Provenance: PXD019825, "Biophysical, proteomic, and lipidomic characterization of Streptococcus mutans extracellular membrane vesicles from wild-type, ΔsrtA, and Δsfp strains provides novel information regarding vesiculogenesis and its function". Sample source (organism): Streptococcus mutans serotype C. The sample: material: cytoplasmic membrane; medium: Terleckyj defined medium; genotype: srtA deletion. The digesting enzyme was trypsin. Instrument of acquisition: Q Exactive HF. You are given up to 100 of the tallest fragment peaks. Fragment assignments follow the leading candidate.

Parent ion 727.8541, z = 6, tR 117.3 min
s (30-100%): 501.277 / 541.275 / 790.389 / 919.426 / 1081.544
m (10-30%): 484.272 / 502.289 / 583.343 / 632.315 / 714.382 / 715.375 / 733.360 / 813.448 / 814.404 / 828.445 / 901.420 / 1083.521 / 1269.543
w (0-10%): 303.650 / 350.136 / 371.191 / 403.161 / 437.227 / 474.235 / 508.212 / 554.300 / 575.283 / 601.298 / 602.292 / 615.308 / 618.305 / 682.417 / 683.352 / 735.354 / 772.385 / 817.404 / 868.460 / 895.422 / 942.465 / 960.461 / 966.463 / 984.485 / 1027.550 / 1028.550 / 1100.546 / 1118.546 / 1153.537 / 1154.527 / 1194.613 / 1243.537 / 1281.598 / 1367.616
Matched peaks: 508.212 [b5], 541.275 [y9^2], 554.300 [y4], 632.315 [b12-H2O^2], 683.352 [y5], 817.404 [b8], 966.463 [y8-H2O], 984.485 [y8], 1081.544 [y9], 1100.546 [b11-H2O], 1118.546 [b11], 1194.613 [y10], 1281.598 [b12]
Call: ASPDHPVLVDSYLVGSEC(+57.02)EVDAISDGKDVLIPGIMEHIER
Match probability: 0.60
Likely co-fragmented peptide: MVDGVVLVVDAYEGTMPQTR, 3+, precursor 727.36. Ions: 403.161 [b4], 501.277 [y4], 601.298 [b6], 714.382 [b7], 733.360 [y6], 813.448 [b8], 919.426 [y8], 1367.616 [y12]